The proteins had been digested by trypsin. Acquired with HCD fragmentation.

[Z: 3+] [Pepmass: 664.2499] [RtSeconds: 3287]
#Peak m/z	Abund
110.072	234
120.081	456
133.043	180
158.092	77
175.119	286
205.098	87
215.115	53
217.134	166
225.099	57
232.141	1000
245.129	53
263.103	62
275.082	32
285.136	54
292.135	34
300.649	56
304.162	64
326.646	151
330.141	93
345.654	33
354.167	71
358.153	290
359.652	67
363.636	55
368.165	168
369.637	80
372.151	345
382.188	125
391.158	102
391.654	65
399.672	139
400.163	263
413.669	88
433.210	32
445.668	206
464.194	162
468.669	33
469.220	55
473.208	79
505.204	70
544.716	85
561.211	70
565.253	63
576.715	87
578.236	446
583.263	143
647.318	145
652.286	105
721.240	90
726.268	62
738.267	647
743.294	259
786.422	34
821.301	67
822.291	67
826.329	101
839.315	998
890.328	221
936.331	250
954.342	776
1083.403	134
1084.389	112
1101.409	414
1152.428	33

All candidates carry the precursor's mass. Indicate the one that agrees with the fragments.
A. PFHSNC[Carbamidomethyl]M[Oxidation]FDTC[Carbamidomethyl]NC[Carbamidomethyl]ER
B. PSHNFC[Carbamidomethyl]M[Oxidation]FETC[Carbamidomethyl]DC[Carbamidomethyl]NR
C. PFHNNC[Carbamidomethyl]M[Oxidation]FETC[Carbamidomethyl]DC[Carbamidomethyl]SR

The answer is A.

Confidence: 99%
Identified fragments: {"839.315": "y6+", "954.342": "y7+", "738.267": "y5+", "120.081": "immonium F", "578.236": "y4+", "1101.409": "y8+", "372.151": "b6++", "175.119": "y1+", "743.294": "b6+", "936.331": "y7-H2O+", "110.072": "immonium H", "890.328": "b7+", "445.668": "b7++", "133.043": "immonium C(cam)", "217.134": "a2+", "464.194": "y3+", "583.263": "b5+", "1083.403": "y8-H2O+", "382.188": "b3+", "1084.389": "y8-NH3+", "826.329": "b7-CH4SO+", "721.240": "y5-NH3+", "576.715": "b9++", "369.637": "y5++", "158.092": "y1-NH3+", "561.211": "y4-NH3+", "821.301": "y6-H2O+", "822.291": "y6-NH3+", "304.162": "y2+", "565.253": "b5-H2O+", "726.268": "b6-NH3+", "263.103": "internal FD", "225.099": "internal HS", "363.636": "b6-NH3++", "469.220": "b4+", "285.136": "internal FH", "245.129": "b2+", "292.135": "b5++", "468.669": "y7-H2O++", "1152.428": "b9+", "275.082": "internal NC[Carbamidomethyl]"}